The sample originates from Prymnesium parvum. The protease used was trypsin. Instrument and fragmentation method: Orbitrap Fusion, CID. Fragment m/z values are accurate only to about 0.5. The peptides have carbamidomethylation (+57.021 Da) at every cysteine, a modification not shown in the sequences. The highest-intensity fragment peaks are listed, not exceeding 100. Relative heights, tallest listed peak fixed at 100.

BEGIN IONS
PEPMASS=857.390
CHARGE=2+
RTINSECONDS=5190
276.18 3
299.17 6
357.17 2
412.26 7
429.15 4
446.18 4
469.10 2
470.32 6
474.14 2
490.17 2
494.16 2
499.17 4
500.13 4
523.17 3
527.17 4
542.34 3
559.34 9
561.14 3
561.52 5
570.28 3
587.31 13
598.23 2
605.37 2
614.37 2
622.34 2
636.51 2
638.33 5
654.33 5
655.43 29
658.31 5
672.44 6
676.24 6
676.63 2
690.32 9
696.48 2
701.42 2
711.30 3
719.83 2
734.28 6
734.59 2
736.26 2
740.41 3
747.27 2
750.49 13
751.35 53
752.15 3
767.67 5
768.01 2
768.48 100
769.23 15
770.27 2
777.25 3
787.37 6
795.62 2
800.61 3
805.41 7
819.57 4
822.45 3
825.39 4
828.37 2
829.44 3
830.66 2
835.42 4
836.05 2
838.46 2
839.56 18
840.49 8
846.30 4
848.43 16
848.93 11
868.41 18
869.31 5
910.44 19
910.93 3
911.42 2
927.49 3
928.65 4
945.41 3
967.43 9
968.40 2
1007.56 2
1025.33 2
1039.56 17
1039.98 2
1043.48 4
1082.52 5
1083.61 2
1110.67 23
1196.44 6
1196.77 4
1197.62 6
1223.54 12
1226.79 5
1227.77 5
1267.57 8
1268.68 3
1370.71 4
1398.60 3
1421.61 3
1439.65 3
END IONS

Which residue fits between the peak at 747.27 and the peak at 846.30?
The gap comes to 99.03. The residue that fits is valine (V), residue mass 99.07.

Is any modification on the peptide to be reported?
No, none to report.

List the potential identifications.
TLTMANDVVDCEAFK (0.99)

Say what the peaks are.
[(751.35, "y6-H2O"), (868.41, "y7"), (848.43, "precursor-H2O(2+)"), (769.23, "y6"), (750.49, "y13(2+)"), (967.43, "y8"), (1267.57, "y11"), (1196.44, "y10"), (1082.52, "y9"), (654.33, "y5"), (869.31, "y7 M+1"), (429.15, "b4-H2O"), (846.30, "b8"), (1043.48, "b10-NH3"), (829.44, "b8-NH3"), (927.49, "b9-H2O"), (945.41, "b9"), (752.15, "y6-H2O M+1"), (1398.60, "y12"), (276.18, "y2-H2O"), (1268.68, "y11 M+1"), (828.37, "b8-H2O"), (1083.61, "y9 M+1"), (490.17, "a5"), (770.27, "y6 M+1"), (494.16, "y4"), (747.27, "b7"), (968.40, "y8 M+1"), (614.37, "b6-H2O")]

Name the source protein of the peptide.
Ice-binding protein (AB1Y20_018320, A0AB34JQB1), residues 29 to 43.

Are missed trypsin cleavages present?
None were missed.

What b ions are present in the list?
b7, b8 and b9.